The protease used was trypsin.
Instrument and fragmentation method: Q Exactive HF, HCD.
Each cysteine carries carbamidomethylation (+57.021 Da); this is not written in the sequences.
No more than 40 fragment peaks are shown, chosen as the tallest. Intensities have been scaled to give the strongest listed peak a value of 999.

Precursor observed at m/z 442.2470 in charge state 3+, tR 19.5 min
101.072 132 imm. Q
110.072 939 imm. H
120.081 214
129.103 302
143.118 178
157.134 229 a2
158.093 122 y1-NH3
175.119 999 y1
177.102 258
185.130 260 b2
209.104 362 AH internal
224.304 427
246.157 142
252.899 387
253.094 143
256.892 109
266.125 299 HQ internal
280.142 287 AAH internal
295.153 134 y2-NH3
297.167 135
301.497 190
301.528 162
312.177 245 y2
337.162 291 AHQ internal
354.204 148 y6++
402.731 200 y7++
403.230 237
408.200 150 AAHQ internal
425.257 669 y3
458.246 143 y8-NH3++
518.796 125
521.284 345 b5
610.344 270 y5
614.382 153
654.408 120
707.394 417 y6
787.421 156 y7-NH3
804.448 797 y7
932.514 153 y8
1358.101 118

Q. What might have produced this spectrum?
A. LAAHQPPGQLHR
Posterior probability: 0.99
Runners-up: none

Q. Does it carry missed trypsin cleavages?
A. Zero missed sites.

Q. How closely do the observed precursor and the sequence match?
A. m/z calculated: 442.2459. Resulting error: +2.4 ppm.